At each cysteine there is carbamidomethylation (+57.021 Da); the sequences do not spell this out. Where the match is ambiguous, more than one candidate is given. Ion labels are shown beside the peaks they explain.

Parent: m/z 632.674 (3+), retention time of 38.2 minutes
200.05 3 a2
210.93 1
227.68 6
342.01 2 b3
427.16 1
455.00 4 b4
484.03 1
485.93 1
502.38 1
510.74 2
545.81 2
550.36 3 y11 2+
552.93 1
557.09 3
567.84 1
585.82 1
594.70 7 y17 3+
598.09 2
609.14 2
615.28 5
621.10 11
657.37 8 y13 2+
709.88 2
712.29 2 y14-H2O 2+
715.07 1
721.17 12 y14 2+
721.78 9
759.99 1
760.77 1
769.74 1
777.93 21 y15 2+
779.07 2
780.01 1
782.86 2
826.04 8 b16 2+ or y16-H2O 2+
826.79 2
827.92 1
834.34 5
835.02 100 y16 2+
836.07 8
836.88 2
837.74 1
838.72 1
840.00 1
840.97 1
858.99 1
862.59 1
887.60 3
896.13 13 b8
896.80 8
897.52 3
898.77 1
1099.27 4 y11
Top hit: NLNIQTIVAATESGHTAR
Confidence: 0.90
Also possible: none found
PTMs: none; Monoisotopic mass: 1894.9861 Da; Explained intensity: 65%; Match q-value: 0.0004; Protein match: Pyruvate kinase (C8U37_10753, A0A2T5ILI6); Location: 369-386; Observed mass: 1895.000 Da; Order taken from the database: T6-I7, A9-R18

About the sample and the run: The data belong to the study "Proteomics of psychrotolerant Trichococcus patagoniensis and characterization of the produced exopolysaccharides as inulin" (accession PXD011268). The sample was obtained from Trichococcus patagoniensis. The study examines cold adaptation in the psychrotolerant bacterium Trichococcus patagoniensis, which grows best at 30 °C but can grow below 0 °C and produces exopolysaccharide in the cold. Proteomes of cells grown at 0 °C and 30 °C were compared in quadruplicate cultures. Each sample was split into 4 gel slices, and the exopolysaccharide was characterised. Experimental condition: strain: DSM 18806T; material: cells; treatment: growth at 0 °C; extract: French press lysate, in-gel tryptic digest; fraction: gel slice b. Digestion of the proteins employed trypsin. Acquired on LTQ Orbitrap with CID. Expect fragment mass errors of up to 0.5 m/z.